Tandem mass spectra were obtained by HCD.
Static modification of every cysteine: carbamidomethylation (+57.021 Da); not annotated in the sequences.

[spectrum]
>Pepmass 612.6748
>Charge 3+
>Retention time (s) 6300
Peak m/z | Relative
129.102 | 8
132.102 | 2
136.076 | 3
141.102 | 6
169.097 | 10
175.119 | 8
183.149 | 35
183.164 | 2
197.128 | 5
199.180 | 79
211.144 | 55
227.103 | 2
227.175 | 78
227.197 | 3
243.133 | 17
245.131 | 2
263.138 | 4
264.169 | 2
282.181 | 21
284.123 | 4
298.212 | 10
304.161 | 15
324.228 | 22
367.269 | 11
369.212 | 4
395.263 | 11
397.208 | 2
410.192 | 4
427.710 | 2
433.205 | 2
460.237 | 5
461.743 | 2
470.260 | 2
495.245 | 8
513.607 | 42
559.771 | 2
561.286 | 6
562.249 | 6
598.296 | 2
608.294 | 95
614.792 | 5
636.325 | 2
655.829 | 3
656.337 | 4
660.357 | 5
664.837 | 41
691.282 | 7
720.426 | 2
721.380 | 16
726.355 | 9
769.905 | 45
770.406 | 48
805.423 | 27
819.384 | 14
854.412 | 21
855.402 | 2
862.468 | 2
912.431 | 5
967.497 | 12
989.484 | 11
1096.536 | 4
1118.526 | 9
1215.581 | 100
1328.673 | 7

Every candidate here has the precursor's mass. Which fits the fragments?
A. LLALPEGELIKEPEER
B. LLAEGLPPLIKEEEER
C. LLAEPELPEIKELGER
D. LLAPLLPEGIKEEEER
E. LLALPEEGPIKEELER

Candidate D. Counting the matched b and y ions gives 9 for A, 11 for B, 6 for C, 21 for D and 8 for E.

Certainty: 99%
What each peak is: 1215.581 = y10; 608.294 = y10++; 199.180 = a2; 227.175 = b2; 211.144 = PL internal; 770.406 = y13++ isotope; 769.905 = y13++; 513.607 = y13+++; 664.837 = y11++; 183.149 = PL-CO internal; 805.423 = y14++; 324.228 = PLL internal; 282.181 = LAP internal; 721.380 = y12++; 304.161 = y2; 819.384 = y6; 395.263 = b4; 367.269 = a4; 989.484 = y8; 298.212 = b3; 169.097 = AP internal; 1118.526 = y9; 495.245 = y8++; 175.119 = y1; 691.282 = y5; 1328.673 = y11; 141.102 = AP-CO internal; 562.249 = y4; 284.123 = PEG internal; 410.192 = y6++; 655.829 = y11-H2O++; 227.103 = PE internal; 433.205 = y3; 559.771 = y9++; 397.208 = LPEG internal